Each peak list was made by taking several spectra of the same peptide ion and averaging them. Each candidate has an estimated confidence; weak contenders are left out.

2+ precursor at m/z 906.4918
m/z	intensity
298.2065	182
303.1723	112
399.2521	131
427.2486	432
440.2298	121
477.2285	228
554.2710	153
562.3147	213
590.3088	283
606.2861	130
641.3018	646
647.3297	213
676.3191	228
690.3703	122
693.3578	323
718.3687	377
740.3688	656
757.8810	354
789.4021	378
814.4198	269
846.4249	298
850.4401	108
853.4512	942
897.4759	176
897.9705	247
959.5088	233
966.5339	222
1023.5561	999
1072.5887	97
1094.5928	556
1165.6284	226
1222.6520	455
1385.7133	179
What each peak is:
303.1723 y3
440.2298 y4
554.2710 y5
641.3018 y6
740.3688 y7
853.4512 y8
966.5339 y9
1023.5561 y10
1094.5928 y11
1165.6284 y12
1222.6520 y13
1385.7133 y14
693.3578 y14(2+)
757.8810 y15(2+)
814.4198 y16(2+)
298.2065 b3
427.2486 b4
590.3088 b5
647.3297 b6
718.3687 b7
789.4021 b8
846.4249 b9
959.5088 b10
1072.5887 b11
399.2521 a4
562.3147 a5
690.3703 a7
897.4759 parent-18(2+)
897.9705 parent-17(2+)
477.2285 int AIEY
Best hit: LAIEYGAAGIIVSNHGAR
Estimated confidence: almost certain
Modifications: none; Chemical formula: C80H130N24O24; Calculated monoisotopic mass: 1810.9690 Da; Backbone bonds with an ion: 14 of 17

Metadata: The biological material was derived from Zea mays. Fragmentation technique: CID.